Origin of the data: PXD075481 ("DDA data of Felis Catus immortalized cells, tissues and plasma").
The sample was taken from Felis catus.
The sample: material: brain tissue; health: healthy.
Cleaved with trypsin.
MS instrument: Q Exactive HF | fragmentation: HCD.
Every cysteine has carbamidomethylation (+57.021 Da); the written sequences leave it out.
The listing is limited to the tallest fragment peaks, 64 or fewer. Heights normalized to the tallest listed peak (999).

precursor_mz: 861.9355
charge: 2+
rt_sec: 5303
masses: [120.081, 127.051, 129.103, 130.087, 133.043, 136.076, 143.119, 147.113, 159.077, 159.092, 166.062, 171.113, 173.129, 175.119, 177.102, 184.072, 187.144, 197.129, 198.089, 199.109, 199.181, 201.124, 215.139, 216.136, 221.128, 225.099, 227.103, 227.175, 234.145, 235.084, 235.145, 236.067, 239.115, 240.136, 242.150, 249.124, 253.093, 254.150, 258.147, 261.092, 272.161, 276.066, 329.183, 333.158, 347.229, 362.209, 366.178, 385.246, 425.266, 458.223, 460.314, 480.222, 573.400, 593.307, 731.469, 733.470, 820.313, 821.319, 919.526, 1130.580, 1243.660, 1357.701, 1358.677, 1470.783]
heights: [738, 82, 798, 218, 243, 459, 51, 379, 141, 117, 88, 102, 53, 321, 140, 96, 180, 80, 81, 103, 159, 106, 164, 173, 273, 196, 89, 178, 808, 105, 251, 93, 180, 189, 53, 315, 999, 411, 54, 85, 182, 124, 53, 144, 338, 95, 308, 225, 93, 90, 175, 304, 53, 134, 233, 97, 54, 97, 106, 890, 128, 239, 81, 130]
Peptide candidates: {"DHINLPGFCGLNPLR": "90%"}
PTMs: only the fixed ones | Precursor mass error: -6.2 ppm | Intensity explained: 34% | Cleavages seen: 5 of 14 | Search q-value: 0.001 | Protein's organism: Felis catus | Precursor neutral mass: 1721.856 Da
Identified fragments:
120.081  Imm-F
133.043  Imm-C(cam)
175.119  y1
225.099  a2
235.084  b2-H2O
253.093  b2
366.178  b3
480.222  b4
593.307  b5
1130.580  y10
1243.660  y11
1357.701  y12
1470.783  y13